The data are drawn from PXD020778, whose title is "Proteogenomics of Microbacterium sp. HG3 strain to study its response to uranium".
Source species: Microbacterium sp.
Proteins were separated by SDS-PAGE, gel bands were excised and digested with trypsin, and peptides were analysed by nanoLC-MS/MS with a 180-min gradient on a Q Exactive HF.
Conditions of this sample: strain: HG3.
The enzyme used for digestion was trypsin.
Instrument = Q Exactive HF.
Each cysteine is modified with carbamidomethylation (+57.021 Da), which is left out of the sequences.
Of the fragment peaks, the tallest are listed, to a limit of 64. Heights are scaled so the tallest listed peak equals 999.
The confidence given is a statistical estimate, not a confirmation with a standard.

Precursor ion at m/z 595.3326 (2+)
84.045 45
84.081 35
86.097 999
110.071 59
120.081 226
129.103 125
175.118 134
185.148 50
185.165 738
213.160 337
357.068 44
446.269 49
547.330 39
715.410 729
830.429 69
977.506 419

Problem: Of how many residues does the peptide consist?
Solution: 11 residues.

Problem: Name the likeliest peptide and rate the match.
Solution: IVFDPATVTAR - almost certain, 99%

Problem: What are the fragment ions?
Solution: 86.097 is immonium L/I; 185.165 is a2; 715.410 is y7; 977.506 is y9; 213.160 is b2; 120.081 is immonium F; 175.118 is y1; 830.429 is y8; 446.269 is y4; 547.330 is y5

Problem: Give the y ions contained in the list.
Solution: y1, y4, y5, y7, y8 and y9.